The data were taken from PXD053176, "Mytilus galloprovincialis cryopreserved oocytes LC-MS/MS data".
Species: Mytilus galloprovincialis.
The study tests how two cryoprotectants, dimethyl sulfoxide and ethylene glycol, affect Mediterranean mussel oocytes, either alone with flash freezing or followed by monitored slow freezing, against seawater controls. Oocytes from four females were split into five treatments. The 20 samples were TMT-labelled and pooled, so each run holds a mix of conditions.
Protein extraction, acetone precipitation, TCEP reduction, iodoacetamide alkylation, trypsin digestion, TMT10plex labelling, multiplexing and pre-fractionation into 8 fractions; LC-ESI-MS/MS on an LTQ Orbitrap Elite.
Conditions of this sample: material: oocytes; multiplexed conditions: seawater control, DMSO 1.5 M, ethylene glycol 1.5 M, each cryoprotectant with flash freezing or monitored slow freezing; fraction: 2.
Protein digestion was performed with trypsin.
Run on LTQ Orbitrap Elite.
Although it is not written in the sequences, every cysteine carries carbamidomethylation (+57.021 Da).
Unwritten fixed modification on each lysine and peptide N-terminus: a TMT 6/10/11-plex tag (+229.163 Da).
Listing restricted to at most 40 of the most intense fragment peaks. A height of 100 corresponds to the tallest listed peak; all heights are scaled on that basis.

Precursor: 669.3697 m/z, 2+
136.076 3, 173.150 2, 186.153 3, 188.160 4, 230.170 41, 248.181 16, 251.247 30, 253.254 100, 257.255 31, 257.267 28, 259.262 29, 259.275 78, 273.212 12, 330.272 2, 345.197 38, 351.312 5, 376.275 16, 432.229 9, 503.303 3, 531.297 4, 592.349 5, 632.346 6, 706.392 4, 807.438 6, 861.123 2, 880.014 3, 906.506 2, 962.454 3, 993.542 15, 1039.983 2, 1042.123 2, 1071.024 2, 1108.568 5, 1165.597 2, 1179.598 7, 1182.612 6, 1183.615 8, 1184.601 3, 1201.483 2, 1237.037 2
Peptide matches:
#1 DSVNTSEK - fair, 65%
#2 DSVTNSEK - speculative, 30%
The order of two neighbouring residues is in doubt.
Annotated peaks for the leading candidate: 230.170: cleaved tag, 345.197: b1, 376.275: y1, 993.542: y7, 432.229: b2, 807.438: y5, 592.349: y3, 531.297: b3, 962.454: b7, 503.303: a3, 906.506: y6